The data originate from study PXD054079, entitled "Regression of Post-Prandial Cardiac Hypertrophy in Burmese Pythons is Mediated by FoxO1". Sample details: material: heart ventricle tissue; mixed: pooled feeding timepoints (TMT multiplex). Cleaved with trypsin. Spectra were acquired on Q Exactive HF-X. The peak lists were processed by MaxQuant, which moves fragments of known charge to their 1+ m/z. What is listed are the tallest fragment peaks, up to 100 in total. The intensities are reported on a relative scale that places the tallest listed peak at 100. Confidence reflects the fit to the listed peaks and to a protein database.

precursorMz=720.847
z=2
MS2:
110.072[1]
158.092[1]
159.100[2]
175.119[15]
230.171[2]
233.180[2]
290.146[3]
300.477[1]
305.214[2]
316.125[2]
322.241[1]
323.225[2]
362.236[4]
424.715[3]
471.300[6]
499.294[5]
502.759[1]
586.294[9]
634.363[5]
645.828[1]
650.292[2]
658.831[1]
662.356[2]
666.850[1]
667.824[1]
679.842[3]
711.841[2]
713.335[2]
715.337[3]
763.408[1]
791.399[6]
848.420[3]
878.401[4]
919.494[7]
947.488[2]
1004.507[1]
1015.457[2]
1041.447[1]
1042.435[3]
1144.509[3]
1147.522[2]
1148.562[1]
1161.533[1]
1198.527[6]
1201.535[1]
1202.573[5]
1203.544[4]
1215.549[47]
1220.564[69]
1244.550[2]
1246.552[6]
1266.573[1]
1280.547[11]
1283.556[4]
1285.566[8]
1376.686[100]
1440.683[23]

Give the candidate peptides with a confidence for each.
1. (tmtpro)-GHYEGVGM(ox)DR (confident)

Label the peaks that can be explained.
y1 (175.119), y2 (290.146), y6 (650.292), b1 (362.236), b2 (499.294), b3 (662.356), b4 (791.399), b5 (848.420), b5 2+ (424.715), b6 (947.488), b7 (1004.507), b7 2+ (502.759), b9 (1266.573), y1-NH3 (158.092), y6-CH4SO (586.294), y7-CH4SO (715.337), y8-CH4SO (878.401), y9-CH4SO (1015.457), b9-CH4SO (1202.573), a2 (471.300), a3 (634.363), a4 (763.408), a6 (919.494), prec-H2O 2+ (711.841), prec (1440.683), imm H (110.072), cleaved tag (305.214)

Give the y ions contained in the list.
y1, y2 and y6.

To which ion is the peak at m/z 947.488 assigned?
The m/z 947.488 peak is b6, meaning the first 6 residues (GHYEGV), charge 1+.

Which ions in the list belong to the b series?
b1, b2, b3, b4, b5, b6, b7 and b9.